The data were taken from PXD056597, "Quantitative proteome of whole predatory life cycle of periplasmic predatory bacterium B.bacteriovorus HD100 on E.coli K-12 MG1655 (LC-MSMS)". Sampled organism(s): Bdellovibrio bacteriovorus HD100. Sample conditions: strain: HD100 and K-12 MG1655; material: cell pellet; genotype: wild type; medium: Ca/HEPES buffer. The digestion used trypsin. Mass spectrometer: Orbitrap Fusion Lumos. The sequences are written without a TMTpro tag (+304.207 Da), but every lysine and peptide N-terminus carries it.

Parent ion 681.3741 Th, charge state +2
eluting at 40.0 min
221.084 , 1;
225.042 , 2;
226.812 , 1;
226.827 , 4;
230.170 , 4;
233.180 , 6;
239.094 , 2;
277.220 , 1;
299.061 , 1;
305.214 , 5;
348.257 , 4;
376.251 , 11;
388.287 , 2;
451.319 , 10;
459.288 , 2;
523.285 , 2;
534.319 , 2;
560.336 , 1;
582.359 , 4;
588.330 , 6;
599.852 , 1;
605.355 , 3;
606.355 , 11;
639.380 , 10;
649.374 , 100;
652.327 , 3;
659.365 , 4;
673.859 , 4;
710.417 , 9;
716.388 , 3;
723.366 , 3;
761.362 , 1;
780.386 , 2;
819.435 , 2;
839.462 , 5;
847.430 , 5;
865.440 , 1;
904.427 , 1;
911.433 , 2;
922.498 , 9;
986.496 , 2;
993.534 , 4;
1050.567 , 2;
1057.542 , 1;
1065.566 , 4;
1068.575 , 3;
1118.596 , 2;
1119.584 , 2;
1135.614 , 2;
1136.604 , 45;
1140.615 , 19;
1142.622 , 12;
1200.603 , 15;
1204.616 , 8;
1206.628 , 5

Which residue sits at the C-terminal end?
Lysine, i.e. K.

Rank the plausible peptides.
{"AM(ox)EAGMK": "very high, 99%"}

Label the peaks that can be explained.
cleaved tag: 305.214
a1: 348.257
b1: 376.251
y1: 451.319
b2-CH4SO: 459.288
b2: 523.285
y2: 582.359
b3-CH4SO: 588.330
y3: 639.380
p-CH4SO++: 649.374
b3: 652.327
b4-CH4SO: 659.365
y4: 710.417
b5-CH4SO: 716.388
b4: 723.366
b5: 780.386
y5: 839.462
b6-CH4SO: 847.430
b6: 911.433
y6-CH4SO: 922.498
y6: 986.496

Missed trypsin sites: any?
No site was missed.

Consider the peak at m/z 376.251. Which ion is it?
The signal at m/z 376.251 corresponds to b1, namely the first residue (A), charge 1+.